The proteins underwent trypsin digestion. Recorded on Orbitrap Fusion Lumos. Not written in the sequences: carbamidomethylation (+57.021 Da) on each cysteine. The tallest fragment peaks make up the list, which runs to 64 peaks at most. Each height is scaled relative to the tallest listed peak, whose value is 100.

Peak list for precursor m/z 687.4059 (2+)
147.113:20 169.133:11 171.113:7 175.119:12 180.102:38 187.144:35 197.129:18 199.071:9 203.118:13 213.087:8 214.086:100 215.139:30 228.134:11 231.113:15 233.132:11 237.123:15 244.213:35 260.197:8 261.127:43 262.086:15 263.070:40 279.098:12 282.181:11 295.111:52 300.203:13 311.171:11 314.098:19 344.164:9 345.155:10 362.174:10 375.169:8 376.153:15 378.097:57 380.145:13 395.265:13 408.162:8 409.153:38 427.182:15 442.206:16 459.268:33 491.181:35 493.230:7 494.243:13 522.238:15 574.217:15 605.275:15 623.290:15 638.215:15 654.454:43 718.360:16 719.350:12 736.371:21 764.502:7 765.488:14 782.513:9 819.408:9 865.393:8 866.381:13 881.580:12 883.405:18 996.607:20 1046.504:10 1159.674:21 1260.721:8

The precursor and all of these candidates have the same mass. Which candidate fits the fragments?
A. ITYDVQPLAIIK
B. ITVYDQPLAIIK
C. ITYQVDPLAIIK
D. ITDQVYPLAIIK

Result: A, ITYDVQPLAIIK. Match counts for b and y ions: 10 for A, 7 for B, 7 for C and 6 for D.

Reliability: 99%
Ions assigned:
y1: 147.11
a2: 187.14
b2-H2O: 197.13
b2: 215.14
y2: 260.20
internal PLA: 282.18
internal TYD: 380.15
internal PLAI: 395.27
b4: 493.23
y6: 654.45
y7-NH3: 765.49
y7: 782.51
y8: 881.58
y9: 996.61
y10: 1159.67
y11: 1260.72